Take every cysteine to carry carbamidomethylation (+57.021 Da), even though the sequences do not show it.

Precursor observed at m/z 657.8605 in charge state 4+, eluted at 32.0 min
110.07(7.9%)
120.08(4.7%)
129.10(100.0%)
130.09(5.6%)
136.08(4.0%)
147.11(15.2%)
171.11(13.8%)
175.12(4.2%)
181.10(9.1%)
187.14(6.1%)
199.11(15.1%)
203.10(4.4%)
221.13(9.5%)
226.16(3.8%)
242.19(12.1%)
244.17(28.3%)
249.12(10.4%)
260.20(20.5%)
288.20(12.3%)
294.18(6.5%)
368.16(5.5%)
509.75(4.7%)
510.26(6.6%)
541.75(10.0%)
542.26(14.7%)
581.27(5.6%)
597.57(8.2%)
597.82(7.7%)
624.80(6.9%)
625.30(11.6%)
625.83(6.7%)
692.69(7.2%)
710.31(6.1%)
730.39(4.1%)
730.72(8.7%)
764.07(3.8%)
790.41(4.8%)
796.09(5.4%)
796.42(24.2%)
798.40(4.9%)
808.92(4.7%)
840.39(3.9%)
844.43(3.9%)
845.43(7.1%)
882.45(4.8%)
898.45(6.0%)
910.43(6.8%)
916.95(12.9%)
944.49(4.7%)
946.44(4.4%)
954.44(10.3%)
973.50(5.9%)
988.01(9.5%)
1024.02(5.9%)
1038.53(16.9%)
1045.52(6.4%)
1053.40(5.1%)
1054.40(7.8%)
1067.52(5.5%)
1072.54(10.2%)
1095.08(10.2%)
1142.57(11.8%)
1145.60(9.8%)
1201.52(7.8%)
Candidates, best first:
1. IKPTITSSLAHHESN(deam)HFKELLPK (medium, 70%)
Precursor neutral mass: 2627.413 Da
Annotated peaks:
110.07  H immonium
120.08  F immonium
129.10  y1-H2O
130.09  y1-NH3
147.11  y1
226.16  y2-H2O
242.19  b2
244.17  y2
597.57  y21^4
597.82  y21^4+i
692.69  y18^3
730.39  y19^3
730.72  y19^3+i
764.07  y20^3
796.42  y21^3
808.92  y13^2
844.43  y14^2
944.49  y16^2
988.01  y17^2
1038.53  y18^2
1095.08  y19^2
1145.60  y20^2

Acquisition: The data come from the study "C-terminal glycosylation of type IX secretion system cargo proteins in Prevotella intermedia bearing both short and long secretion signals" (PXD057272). Organism: Prevotella intermedia ATCC 25611 = DSM 20706. Sample details: strain: ATCC 25611; medium: brain-heart infusion and tryptic soy broth with hemin, vitamin K and cysteine; time: 24 h growth. The proteins had been digested by trypsin. Acquisition instrument: Orbitrap Fusion Lumos.